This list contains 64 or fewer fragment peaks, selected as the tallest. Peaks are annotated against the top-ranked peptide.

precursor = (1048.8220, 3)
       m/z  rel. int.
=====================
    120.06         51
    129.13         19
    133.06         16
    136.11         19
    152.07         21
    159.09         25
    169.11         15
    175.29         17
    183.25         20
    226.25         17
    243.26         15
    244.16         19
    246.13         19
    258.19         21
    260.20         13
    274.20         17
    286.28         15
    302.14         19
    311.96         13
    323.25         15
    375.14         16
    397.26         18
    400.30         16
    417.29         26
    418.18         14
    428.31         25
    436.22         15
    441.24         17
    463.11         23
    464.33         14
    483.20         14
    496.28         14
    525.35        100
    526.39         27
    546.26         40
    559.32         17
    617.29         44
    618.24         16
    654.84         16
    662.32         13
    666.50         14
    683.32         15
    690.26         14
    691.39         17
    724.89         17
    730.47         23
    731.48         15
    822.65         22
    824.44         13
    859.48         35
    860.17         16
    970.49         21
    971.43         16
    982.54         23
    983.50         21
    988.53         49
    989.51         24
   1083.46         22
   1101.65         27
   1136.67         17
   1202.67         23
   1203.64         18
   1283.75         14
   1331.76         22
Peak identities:
175.29 y1 +R
417.29 y3 +QN
546.26 y4 +E
617.29 y5 +A
730.47 y6 +I
859.48 y7 +E
988.53 y8 +E
1101.65 y9 +L
1202.67 y10 +T
1331.76 y11 +E
666.50 y11(2+)
691.39 b7
822.65 b8 +M
982.54 b9 +C(cam)
1136.67 b11 +PG
1283.75 b12 +F
400.30 y3-NH3
970.49 y8-H2O
129.13 a2
323.25 a4
120.06 imm. F
618.24 y5 13C
971.43 y8-H2O 13C
989.51 y8 13C
1203.64 y10 13C
Assignment: GVGHIQVMC(cam)PGFAADC(cam)LETLEEIAEQNR
Estimated probability: 99%
Modified residues: carbamidomethylation on C9 and carbamidomethylation on C16 | Monoisotopic mass: 3143.4474 Da | Precursor error: -1.0 ppm | Share of listed intensity explained: 44% | Source protein: Ferrochelatase (hemH, Q8XD39) | Residues: 258-285 | Species: Escherichia coli | Residues the ladder does not order: G1-V7, P10-G11, A13-L17, Q26-N27

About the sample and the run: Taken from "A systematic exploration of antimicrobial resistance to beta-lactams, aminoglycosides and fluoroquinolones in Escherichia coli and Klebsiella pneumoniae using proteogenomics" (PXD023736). Organism of origin: Escherichia coli. Enzyme used for proteolysis: trypsin. Spectra from Orbitrap Fusion Lumos, fragmentation method HCD. Fragment m/z values are accurate only to about 0.5.